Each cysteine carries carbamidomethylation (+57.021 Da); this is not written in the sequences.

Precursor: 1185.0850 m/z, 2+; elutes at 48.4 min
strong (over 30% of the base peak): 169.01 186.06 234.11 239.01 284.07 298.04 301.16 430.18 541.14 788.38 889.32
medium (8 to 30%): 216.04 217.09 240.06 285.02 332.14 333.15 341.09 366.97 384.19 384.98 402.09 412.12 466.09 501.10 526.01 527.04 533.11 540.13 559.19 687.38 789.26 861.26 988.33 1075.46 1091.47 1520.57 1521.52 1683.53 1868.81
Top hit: GQDTVGQYSE(me)TNSVTTKEPVSK (0.75); or other (0.25)
Peak labels: y2 234.11, y3 333.15, y4 430.18, y5 559.19, y6 687.38, y7 788.38, y8 889.32, y9 988.33, y10 1075.46, y14 1520.57, y17 1868.81, b2 186.06, b3 301.16, b4 402.09, b5 501.10, y2-H2O 216.04, y2-NH3 217.09, y4-H2O 412.12, b2-NH3 169.01, b3-NH3 284.07, b4-H2O 384.19, b6-H2O 540.13, b6-NH3 541.14, y7 iso1 789.26, y14 iso1 1521.52

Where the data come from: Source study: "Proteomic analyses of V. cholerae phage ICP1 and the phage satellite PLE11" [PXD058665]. Species listed for the study: Vibrio cholerae O1 biovar El Tor str. N16961 and Vibrio phage ICP1_2006_E. Sample conditions: strain: ICP1_2006_Dha_E deltaCRISPR deltacas2-3; material: purified ICP1 virions; genotype: PLE-negative host; treatment: infection with ICP1_2006_Dha_E deltaCRISPR deltacas2-3 at MOI 2.5. Digestion was done with trypsin. The spectra come from Orbitrap Fusion Lumos, and fragmentation was by HCD. MS2 resolution: low (0.5 m/z tolerance).